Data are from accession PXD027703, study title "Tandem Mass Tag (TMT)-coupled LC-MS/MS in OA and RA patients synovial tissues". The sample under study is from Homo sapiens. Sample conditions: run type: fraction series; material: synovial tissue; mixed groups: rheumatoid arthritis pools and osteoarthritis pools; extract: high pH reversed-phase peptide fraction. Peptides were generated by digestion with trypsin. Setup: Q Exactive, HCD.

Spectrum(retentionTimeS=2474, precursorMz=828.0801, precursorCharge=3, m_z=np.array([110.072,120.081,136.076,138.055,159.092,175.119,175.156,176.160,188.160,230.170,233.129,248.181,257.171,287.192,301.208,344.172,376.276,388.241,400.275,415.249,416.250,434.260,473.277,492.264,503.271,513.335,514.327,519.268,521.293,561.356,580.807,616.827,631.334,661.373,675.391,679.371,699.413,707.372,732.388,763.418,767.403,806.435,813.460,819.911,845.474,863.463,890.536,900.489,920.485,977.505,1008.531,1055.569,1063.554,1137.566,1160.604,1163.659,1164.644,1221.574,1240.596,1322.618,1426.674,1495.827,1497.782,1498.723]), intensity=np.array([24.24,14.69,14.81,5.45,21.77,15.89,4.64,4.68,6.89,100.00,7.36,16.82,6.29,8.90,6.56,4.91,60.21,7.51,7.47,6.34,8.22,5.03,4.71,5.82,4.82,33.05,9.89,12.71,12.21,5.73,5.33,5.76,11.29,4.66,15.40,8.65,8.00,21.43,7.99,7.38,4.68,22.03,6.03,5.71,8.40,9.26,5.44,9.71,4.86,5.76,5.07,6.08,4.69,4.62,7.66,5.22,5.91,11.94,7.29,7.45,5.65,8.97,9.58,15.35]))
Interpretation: (+229.16)-GFSWVGGGEDTPYSNWHK(+229.16) 0.99
Monoisotopic mass: 2481.2119 Da
Precursor mass error: +2.6 ppm
Matched intensity: 61%
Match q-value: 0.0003
Protein match: Complement component C1q receptor (CD93, Q9NPY3)
Species: Homo sapiens
Precursor neutral mass: 2481.218 Da
Order not fixed by the main ion series: E9-D10
Explained peaks: {"110.072": "immonium H", "120.081": "immonium F", "136.076": "immonium Y", "159.092": "immonium W", "230.170": "tag ion", "257.171": "y2++", "287.192": "b1", "376.276": "y1", "416.250": "b2-H2O", "434.260": "b2", "513.335": "y2", "521.293": "b3", "580.807": "y7++", "631.334": "y8++", "699.413": "y3", "707.372": "b4", "806.435": "b5", "813.460": "y4", "863.463": "b6", "900.489": "y5", "920.485": "b7", "977.505": "b8", "1063.554": "y6", "1160.604": "y7", "1221.574": "b10", "1322.618": "b11"}
Looks chimeric with: (+229.16)-WNTTLYEGTWR [z=2] - y1 175.119, y4 519.268, b4 732.388, b5 845.474, b6 1008.531, y10 1240.596